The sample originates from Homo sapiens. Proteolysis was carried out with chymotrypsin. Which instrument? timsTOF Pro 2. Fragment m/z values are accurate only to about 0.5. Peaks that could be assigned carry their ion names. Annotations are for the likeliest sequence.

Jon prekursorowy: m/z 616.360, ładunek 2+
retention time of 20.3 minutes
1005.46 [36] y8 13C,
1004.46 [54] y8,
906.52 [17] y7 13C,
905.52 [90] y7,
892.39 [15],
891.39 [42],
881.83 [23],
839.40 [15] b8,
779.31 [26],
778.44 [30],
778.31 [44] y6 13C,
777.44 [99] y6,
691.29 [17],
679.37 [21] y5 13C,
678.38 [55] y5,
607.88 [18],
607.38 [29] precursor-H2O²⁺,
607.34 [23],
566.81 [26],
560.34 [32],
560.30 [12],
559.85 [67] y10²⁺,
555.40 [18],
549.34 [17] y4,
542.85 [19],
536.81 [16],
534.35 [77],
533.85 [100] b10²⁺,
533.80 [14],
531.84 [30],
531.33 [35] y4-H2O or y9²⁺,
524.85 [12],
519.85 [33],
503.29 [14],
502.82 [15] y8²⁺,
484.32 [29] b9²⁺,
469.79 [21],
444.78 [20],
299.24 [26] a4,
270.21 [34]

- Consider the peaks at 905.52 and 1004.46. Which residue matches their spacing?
  A residue mass of 99.07, that of valine (V), matches the observed gap of 98.94.

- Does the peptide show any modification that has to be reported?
  No, none to report.

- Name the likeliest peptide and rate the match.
  LGGVKVERQVF
Chance of being right: 0.99

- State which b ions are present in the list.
  b8, b9 and b10.

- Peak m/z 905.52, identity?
  Ion y7 is the peak at m/z 905.52: the last 7 residues (KVERQVF), charge 1+.

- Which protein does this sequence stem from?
  Cathepsin D (CTSD, P07339), residues 169 to 179.